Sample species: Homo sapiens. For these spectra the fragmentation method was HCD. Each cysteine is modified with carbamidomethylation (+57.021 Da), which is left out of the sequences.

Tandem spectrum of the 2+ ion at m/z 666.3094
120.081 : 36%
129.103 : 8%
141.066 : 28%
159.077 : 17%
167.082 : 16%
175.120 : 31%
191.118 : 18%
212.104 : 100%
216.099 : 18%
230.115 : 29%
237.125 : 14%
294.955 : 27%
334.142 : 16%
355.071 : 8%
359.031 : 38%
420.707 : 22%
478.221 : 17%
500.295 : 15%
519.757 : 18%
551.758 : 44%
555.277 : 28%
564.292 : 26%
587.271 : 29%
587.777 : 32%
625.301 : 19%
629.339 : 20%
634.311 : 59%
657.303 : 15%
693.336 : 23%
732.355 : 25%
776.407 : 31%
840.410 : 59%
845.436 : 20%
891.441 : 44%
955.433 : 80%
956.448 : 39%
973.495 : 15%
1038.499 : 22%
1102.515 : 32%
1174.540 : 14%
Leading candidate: GTAFDFENM[+15.9949]KR
ID confidence: confident, 99%
Other contenders: none in contention
Mods: oxidation on M9; Precursor mass error: +5.0 ppm; Explained intensity: 76%; Bonds covered: 7 of 10; Neutral mass: 1330.604 Da
Ion assignments:
| m/z | ion |
|---|---|
| 120.08 | imm F |
| 141.07 | b2-H2O |
| 159.08 | b2 |
| 175.12 | y1 |
| 212.10 | b3-H2O |
| 230.12 | b3 |
| 334.14 | int. AFD |
| 420.71 | y6(2+) |
| 478.22 | y7(2+) |
| 500.30 | y4-CH4SO |
| 519.76 | y8-CH4SO(2+) |
| 551.76 | y8(2+) |
| 555.28 | y9-CH4SO(2+) |
| 564.29 | y4 |
| 587.27 | y9(2+) |
| 587.78 | y9(2+)+i |
| 629.34 | y5-CH4SO |
| 634.31 | precursor-CH4SO(2+) |
| 657.30 | precursor-H2O(2+) |
| 693.34 | y5 |
| 776.41 | y6-CH4SO |
| 840.41 | y6 |
| 891.44 | y7-CH4SO |
| 955.43 | y7 |
| 1038.50 | y8-CH4SO |
| 1102.52 | y8 |